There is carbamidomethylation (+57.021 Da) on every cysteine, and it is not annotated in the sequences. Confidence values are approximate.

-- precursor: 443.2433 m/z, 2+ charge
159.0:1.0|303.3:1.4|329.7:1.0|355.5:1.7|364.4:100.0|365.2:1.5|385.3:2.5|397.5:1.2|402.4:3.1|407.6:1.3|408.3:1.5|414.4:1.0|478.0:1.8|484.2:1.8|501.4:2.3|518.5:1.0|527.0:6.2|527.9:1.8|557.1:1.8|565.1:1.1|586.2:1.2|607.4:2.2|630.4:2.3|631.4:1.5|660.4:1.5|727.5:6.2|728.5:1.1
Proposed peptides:
  GTPEVVQR	very strong, 99%
Molecular formula: C37H64N12O13 | Bond coverage: 4 of 7 | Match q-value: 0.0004 | Precursor neutral mass: 884.472 Da
Interpreted peaks: 364.4 y6²⁺, 402.4 y3, 501.4 y4, 630.4 y5, 727.5 y6, 728.5 y6 iso1

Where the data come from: The digesting enzyme was trypsin. Spectrometer: LTQ Orbitrap Velos. Fragment masses are of low resolution, good to about 0.5 m/z.